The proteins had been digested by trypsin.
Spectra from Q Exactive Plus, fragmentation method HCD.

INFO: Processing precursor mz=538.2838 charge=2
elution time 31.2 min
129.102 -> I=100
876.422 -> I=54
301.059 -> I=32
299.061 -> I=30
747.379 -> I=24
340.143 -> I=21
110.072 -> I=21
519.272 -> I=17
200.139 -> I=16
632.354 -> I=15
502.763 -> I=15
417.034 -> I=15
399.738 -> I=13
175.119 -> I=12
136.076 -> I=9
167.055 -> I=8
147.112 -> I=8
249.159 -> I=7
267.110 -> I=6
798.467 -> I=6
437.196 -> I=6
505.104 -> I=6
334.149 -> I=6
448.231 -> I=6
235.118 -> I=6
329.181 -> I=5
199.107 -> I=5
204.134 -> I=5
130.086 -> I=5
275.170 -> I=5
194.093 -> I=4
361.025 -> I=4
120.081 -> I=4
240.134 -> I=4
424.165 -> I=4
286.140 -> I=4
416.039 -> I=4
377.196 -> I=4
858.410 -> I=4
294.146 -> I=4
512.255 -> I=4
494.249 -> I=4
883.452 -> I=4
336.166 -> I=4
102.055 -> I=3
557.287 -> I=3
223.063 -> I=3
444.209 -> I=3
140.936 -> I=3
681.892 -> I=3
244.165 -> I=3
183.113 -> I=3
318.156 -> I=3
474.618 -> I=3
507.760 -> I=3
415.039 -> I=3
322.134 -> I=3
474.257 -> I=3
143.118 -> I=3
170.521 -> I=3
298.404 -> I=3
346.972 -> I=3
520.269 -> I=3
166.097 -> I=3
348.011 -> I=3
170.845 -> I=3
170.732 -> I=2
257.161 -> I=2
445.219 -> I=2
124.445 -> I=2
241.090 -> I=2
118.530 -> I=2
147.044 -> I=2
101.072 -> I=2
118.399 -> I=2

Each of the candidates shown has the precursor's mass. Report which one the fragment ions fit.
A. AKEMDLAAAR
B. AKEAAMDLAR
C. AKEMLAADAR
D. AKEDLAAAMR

D (AKEDLAAAMR). Matched b and y fragment ions: 6 for A, 6 for B, 6 for C and 12 for D.

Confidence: 99%
Peak labels: 102.06 [imm. E], 175.12 [y_1], 183.11 [b_2-NH3], 200.14 [b_2], 329.18 [b_3], 377.20 [y_3], 444.21 [b_4], 448.23 [y_4], 494.25 [y_9-NH3²⁺], 502.76 [y_9²⁺], 519.27 [y_5], 557.29 [b_5], 632.35 [y_6], 747.38 [y_7], 858.41 [y_8-H2O], 876.42 [y_8]